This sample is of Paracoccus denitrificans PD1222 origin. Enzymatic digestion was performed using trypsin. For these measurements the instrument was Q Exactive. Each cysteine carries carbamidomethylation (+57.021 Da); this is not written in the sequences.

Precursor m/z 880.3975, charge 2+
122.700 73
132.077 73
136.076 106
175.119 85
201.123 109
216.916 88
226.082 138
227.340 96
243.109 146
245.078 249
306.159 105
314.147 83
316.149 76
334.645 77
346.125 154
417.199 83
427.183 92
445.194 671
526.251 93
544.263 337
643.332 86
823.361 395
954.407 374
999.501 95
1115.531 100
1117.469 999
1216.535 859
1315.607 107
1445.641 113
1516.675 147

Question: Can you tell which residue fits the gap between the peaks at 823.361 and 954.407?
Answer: Subtraction gives 131.046, which matches the residue mass of methionine (M) (131.040).

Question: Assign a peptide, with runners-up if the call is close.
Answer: VTDEVVYMSATEEMR 0.99

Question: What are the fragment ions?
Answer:
imm(Y) 136.076
y1 175.119
b2 201.123
internal-DE 245.078
y2 306.159
b3 316.149
internal-TDE 346.125
a4 417.199
b4-H2O 427.183
b4 445.194
b5-H2O 526.251
b5 544.263
b6 643.332
y7 823.361
y8 954.407
y9 1117.469
y10 1216.535
y11 1315.607